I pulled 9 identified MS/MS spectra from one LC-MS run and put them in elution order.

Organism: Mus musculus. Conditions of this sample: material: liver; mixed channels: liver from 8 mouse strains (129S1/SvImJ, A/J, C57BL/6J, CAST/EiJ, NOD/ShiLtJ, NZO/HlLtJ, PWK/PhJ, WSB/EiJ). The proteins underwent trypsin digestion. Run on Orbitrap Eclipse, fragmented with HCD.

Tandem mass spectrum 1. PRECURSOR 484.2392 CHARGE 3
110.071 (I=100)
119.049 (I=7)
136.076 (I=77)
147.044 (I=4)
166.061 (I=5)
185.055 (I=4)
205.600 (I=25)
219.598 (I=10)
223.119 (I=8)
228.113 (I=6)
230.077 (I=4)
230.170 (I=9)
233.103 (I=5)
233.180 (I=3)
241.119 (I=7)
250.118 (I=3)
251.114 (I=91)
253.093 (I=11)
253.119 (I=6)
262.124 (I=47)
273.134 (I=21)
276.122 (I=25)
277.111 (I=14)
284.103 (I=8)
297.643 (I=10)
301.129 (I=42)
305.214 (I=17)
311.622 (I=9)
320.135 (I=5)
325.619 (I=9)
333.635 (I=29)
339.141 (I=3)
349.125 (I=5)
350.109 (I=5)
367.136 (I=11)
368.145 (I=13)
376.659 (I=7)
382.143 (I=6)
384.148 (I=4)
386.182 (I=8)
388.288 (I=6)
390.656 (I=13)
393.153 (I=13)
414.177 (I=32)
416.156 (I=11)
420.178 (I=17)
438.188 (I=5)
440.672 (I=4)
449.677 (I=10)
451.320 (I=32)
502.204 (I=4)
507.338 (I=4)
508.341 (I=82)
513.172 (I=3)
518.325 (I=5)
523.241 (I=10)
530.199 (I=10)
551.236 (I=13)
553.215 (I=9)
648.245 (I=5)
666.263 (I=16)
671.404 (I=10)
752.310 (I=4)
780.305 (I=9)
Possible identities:
#1 (ac)-AHYHDNYGK(tmtpro)	99%
Chemical formula: C59[13C]7H92N16[15N]2O19
Share of listed intensity explained: 70%
Fragment annotation: 451.320 (y1+); 508.341 (y2+); 671.404 (y3+); 251.114 (b2+); 414.177 (b3+); 551.236 (b4+); 276.122 (b4++); 666.263 (b5+); 333.635 (b5++); 780.305 (b6+); 390.656 (b6++); 233.103 (b2-H2O+); 382.143 (b6-NH3++); 223.119 (a2+); 386.182 (a3+); 523.241 (a4+); 752.310 (a6+); 230.077 (int. DN); 253.093 (int. HD); 273.134 (int. HY-CO); 301.129 (int. HY); 367.136 (int. HDN); 416.156 (int. YHD); 438.188 (int. HYH); 530.199 (int. YHDN); 553.215 (int. HYHD); 110.071 (imm(H)); 136.076 (imm(Y)); 305.214 (cleaved tag)

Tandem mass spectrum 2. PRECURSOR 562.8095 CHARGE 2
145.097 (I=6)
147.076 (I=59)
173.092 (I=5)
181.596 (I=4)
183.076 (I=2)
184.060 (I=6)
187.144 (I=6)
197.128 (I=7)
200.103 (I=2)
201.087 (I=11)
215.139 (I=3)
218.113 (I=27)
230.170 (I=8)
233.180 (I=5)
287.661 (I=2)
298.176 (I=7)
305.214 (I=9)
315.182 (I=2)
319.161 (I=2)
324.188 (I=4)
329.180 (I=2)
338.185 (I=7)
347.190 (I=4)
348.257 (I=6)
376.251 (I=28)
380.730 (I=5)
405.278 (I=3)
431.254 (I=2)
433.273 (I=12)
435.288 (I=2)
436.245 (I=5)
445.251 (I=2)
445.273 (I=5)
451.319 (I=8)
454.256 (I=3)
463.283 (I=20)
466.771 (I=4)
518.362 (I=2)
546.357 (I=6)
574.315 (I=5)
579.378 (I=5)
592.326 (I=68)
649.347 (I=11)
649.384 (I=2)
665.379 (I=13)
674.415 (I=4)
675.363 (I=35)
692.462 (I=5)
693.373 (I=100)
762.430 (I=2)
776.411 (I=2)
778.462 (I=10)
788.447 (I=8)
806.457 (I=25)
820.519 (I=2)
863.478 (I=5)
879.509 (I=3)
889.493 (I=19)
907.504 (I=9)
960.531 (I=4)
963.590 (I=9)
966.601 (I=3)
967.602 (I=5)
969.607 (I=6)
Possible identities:
#1 (tmtpro)-ASETLTAQ	99%
Chemical formula: C41[13C]7H82N10[15N]2O18
Share of listed intensity explained: 75%
Fragment annotation: 147.076 (y1+); 218.113 (y2+); 319.161 (y3+); 376.251 (b1+); 463.283 (b2+); 592.326 (b3+); 693.373 (b4+); 806.457 (b5+); 907.504 (b6+); 200.103 (y2-H2O+); 201.087 (y2-NH3+); 445.273 (b2-H2O+); 574.315 (b3-H2O+); 675.363 (b4-H2O+); 788.447 (b5-H2O+); 889.493 (b6-H2O+); 960.531 (b7-H2O+); 348.257 (a1+); 435.288 (a2+); 665.379 (a4+); 778.462 (a5+); 879.509 (a6+); 145.097 (int. TA-CO); 173.092 (int. TA); 187.144 (int. TL-CO); 197.128 (int. TL-H2O); 215.139 (int. TL); 305.214 (cleaved tag)

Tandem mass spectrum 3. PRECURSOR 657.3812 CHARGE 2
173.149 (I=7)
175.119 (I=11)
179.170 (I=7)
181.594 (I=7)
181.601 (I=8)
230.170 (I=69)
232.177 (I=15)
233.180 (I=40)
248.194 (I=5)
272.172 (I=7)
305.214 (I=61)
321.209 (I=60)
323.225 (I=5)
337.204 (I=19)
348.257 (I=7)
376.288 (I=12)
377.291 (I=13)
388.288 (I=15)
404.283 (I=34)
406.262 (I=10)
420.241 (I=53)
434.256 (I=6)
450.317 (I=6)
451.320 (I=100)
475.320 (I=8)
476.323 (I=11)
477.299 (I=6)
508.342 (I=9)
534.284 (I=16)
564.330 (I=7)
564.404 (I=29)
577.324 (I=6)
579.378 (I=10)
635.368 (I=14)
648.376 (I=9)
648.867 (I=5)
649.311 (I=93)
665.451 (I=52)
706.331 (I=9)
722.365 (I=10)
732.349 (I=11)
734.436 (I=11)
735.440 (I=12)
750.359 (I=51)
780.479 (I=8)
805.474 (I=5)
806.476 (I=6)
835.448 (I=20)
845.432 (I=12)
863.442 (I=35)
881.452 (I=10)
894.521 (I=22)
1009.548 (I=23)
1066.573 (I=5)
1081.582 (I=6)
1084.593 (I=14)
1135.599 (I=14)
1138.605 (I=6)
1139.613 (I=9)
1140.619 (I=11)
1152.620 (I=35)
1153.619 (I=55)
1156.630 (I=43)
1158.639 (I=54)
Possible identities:
#1 (tmtpro)-GGDDTLK(tmtpro)	90%
Chemical formula: C44[13C]14H98N10[15N]4O19
Share of listed intensity explained: 38%
Fragment annotation: 451.320 (y1+); 564.404 (y2+); 665.451 (y3+); 780.479 (y4+); 534.284 (b3+); 649.311 (b4+); 750.359 (b5+); 863.442 (b6+); 732.349 (b5-H2O+); 845.432 (b6-H2O+); 722.365 (a5+); 835.448 (a6+); 648.376 (precursor-H2O++); 648.867 (precursor-NH3++); 305.214 (cleaved tag)

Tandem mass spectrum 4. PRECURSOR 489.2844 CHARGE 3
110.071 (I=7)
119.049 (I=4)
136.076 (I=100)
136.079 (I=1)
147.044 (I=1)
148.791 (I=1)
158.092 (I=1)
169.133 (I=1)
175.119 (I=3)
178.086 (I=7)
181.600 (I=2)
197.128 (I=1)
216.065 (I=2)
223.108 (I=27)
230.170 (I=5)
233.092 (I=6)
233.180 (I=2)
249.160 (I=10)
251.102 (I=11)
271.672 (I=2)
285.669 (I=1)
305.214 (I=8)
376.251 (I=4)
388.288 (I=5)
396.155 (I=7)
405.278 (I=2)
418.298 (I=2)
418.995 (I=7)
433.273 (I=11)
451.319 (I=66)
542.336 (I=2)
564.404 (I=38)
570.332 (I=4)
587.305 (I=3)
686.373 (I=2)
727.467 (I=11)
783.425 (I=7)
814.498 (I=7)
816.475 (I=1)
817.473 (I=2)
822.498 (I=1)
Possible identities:
#1 (tmtpro)-QHLPVFQHR	90%
Chemical formula: C61[13C]7H105N19[15N]2O15
Share of listed intensity explained: 13%
Fragment annotation: 175.119 (y1+); 587.305 (y4+); 686.373 (y5+); 783.425 (y6+); 433.273 (b1+); 570.332 (b2+); 285.669 (b2++); 158.092 (y1-NH3+); 405.278 (a1+); 542.336 (a2+); 110.071 (imm(H)); 305.214 (cleaved tag)

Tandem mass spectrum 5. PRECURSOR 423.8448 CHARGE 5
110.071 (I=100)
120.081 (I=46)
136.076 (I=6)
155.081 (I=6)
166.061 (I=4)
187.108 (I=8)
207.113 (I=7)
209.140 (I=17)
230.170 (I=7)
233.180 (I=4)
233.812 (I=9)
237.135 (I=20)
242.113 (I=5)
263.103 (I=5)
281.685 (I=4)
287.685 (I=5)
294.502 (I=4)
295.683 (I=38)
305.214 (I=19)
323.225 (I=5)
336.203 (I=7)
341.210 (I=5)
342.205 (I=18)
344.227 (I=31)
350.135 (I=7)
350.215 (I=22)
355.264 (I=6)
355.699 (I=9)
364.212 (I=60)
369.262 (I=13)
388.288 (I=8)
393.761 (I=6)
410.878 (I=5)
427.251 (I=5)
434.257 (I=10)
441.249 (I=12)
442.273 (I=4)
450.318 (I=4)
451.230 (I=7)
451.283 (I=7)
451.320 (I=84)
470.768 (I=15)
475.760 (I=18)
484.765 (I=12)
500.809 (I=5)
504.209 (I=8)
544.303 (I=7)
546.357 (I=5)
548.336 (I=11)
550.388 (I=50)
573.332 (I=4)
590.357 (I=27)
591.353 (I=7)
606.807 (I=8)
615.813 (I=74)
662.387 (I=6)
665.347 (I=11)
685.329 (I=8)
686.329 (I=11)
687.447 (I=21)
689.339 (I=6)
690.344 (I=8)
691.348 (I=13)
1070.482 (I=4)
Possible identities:
#1 (tmtpro)-ERHPGSFDVVHVK(tmtpro)	99%
Chemical formula: C83[13C]14H153N23[15N]4O25
Share of listed intensity explained: 74%
Fragment annotation: 451.320 (y1+); 550.388 (y2+); 687.447 (y3+); 344.227 (y3++); 393.761 (y4++); 500.809 (y6++); 434.257 (b1+); 590.357 (b2+); 295.683 (b2++); 364.212 (b3++); 441.249 (b5++); 294.502 (b5+++); 484.765 (b6++); 615.813 (b8++); 410.878 (b8+++); 665.347 (b9++); 573.332 (b2-NH3+); 355.699 (b3-NH3++); 475.760 (b6-H2O++); 606.807 (b8-H2O++); 155.081 (int. PG); 209.140 (int. VH-CO); 237.135 (int. VH); 242.113 (int. PGS); 263.103 (int. FD); 336.203 (int. VVH); 350.135 (int. SFD); 451.230 (int. DVVH); 504.209 (int. PGSFD); 110.071 (imm(H)); 120.081 (imm(F)); 305.214 (cleaved tag)

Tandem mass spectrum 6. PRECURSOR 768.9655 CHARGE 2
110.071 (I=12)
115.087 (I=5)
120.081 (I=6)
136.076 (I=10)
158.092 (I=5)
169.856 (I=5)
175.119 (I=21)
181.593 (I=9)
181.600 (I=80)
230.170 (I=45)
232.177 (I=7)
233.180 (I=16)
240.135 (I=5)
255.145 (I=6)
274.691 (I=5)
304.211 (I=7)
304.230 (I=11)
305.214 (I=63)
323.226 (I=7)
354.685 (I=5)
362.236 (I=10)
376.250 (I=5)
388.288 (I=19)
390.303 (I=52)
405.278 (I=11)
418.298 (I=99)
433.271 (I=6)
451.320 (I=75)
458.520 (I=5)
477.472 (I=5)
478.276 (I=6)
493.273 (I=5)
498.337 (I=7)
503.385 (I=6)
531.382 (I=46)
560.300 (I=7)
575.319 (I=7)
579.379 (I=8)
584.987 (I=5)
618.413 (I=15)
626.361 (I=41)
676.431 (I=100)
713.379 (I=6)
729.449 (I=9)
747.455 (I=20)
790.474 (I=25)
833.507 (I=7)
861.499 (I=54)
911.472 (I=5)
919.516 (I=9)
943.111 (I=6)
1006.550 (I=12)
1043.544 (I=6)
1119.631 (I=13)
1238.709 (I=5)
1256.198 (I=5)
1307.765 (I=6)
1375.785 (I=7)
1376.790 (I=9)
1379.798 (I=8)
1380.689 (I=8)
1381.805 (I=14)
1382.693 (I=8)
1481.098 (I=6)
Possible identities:
#1 (tmtpro)-IISENPQK(tmtpro)	99%
Chemical formula: C56[13C]14H119N13[15N]4O20
Share of listed intensity explained: 55%
Fragment annotation: 451.320 (y1+); 579.379 (y2+); 676.431 (y3+); 790.474 (y4+); 919.516 (y5+); 1006.550 (y6+); 1119.631 (y7+); 418.298 (b1+); 531.382 (b2+); 618.413 (b3+); 747.455 (b4+); 861.499 (b5+); 729.449 (b4-H2O+); 390.303 (a1+); 503.385 (a2+); 833.507 (a5+); 305.214 (cleaved tag)

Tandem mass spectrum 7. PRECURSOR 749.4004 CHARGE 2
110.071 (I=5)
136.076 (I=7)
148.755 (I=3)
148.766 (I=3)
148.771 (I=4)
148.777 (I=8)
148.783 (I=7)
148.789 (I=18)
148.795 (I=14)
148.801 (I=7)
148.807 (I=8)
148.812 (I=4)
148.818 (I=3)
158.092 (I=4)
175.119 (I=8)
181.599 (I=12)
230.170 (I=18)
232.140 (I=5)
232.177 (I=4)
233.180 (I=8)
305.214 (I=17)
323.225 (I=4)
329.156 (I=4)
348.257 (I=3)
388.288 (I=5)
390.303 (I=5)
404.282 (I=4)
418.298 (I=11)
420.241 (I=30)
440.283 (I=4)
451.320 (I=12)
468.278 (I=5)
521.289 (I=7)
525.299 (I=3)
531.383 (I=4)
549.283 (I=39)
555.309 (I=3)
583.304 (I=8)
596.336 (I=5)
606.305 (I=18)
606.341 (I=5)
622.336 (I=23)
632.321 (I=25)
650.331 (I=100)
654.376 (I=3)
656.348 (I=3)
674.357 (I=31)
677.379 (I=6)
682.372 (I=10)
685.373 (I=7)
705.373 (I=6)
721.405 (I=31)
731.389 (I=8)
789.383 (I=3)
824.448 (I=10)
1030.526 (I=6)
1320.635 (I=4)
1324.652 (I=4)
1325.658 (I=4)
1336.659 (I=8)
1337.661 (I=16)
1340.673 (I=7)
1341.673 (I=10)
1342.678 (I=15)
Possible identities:
#1 (tmtpro)-YGALDLTNNGR	90%
Chemical formula: C58[13C]7H105N17[15N]2O21
Share of listed intensity explained: 17%
Fragment annotation: 175.119 (y1+); 232.140 (y2+); 674.357 (y6+); 789.383 (y7+); 1030.526 (y10+); 468.278 (b1+); 525.299 (b2+); 596.336 (b3+); 824.448 (b5+); 158.092 (y1-NH3+); 329.156 (y3-NH3+); 656.348 (y6-H2O+); 440.283 (a1+); 136.076 (imm(Y)); 305.214 (cleaved tag)

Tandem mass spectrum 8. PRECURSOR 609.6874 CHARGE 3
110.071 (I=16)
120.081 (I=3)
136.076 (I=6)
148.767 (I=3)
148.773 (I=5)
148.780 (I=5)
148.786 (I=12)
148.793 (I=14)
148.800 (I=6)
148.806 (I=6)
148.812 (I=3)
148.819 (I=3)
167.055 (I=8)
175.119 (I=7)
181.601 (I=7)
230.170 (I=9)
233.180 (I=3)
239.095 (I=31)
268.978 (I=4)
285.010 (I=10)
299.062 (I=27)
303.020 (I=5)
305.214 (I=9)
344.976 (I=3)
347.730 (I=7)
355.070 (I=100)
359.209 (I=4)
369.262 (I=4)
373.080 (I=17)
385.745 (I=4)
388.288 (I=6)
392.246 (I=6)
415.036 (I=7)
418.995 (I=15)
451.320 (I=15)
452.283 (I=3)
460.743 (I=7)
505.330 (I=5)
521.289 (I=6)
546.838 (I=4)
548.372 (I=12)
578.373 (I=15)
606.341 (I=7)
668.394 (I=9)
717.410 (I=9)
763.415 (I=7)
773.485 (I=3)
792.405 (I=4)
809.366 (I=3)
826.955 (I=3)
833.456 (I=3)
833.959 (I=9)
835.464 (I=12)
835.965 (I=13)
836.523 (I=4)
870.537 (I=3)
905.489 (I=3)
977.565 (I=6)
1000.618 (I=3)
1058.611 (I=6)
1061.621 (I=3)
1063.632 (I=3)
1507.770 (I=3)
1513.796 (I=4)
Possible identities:
#1 (tmtpro)-SVDEGLLDSK(tmtpro)R	90%
Chemical formula: C66[13C]14H137N17[15N]4O26
Share of listed intensity explained: 8%
Fragment annotation: 175.119 (y1+); 347.730 (y3++); 546.838 (y7++); 392.246 (b1+); 606.341 (b3+); 792.405 (b5+); 905.489 (b6+); 305.214 (cleaved tag)

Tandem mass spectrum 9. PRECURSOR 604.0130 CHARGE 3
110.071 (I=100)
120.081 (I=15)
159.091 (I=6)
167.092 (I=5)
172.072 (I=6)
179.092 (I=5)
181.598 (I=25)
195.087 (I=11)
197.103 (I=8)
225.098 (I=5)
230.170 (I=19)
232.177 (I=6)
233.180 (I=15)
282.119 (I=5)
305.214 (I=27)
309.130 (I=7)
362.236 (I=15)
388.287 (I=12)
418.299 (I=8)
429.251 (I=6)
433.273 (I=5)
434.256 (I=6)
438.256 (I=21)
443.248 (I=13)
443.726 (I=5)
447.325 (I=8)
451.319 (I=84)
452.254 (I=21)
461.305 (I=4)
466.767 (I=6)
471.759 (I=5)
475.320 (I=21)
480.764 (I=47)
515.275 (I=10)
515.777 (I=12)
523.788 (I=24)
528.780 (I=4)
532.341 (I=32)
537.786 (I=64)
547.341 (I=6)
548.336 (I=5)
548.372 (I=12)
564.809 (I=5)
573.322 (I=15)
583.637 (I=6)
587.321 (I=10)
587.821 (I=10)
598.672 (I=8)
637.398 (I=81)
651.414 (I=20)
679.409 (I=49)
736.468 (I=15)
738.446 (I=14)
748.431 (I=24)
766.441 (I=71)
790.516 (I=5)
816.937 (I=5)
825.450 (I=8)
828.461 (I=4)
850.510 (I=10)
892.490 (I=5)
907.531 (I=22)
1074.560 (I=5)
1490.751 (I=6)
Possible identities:
#1 (tmtpro)-GIGFSHGNVWK(tmtpro)	99%
Chemical formula: C72[13C]14H130N18[15N]4O20
Share of listed intensity explained: 75%
Fragment annotation: 451.319 (y1+); 637.398 (y2+); 736.468 (y3+); 850.510 (y4+); 907.531 (y5+); 362.236 (b1+); 475.320 (b2+); 532.341 (b3+); 679.409 (b4+); 766.441 (b5+); 452.254 (b6++); 480.764 (b7++); 1074.560 (b8+); 537.786 (b8++); 587.321 (b9++); 748.431 (b5-H2O+); 443.248 (b6-H2O++); 471.759 (b7-H2O++); 528.780 (b8-H2O++); 447.325 (a2+); 651.414 (a4+); 738.446 (a5+); 167.092 (int. HG-CO); 172.072 (int. GN); 195.087 (int. HG); 197.103 (int. SH-CO); 225.098 (int. SH); 282.119 (int. SHG); 309.130 (int. HGN); 110.071 (imm(H)); 120.081 (imm(F)); 159.091 (imm(W)); 305.214 (cleaved tag); 587.821 (b9++ M+1)